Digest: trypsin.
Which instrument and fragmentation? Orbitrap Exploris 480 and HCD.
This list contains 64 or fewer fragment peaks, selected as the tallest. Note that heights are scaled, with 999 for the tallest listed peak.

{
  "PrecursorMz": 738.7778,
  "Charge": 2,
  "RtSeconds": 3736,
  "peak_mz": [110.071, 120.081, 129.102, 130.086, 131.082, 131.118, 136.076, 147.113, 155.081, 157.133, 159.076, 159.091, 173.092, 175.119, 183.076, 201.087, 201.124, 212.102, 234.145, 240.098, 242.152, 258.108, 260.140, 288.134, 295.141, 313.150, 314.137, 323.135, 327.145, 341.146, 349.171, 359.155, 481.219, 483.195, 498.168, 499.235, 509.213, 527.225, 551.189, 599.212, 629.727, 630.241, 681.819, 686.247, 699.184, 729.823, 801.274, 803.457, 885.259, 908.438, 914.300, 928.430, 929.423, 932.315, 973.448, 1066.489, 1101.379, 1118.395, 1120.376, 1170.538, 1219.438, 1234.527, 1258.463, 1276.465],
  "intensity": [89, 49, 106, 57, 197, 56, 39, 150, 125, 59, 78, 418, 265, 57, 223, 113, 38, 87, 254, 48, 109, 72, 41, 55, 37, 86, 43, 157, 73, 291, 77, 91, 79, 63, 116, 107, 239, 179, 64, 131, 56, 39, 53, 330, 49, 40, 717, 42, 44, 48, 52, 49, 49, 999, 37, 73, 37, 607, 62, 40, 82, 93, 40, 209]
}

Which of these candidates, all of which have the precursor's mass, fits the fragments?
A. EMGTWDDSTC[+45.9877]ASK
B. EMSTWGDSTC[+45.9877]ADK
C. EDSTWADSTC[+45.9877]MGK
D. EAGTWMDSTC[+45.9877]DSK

D, which is EAGTWMDSTC[+45.9877]DSK.

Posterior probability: 99%
Fragment assignments: y1-H2O (129.102), y1-NH3 (130.086), int GT-CO (131.082), y1 (147.113), int GT (159.076), imm(W) (159.091), a2 (173.092), b2-H2O (183.076), b2 (201.087), y2 (234.145), b3-H2O (240.098), b3 (258.108), int TW-CO (260.140), int TW (288.134), b4-H2O (341.146), y3 (349.171), b4 (359.155), y4 (498.168), b5-H2O (527.225), y9-NH3(2+) (551.189), y5 (599.212), y11-H2O(2+) (629.727), y6 (686.247), y7 (801.274), y8-H2O (914.300), y8 (932.315), y9 (1118.395), y10 (1219.438), y11-H2O (1258.463), y11 (1276.465)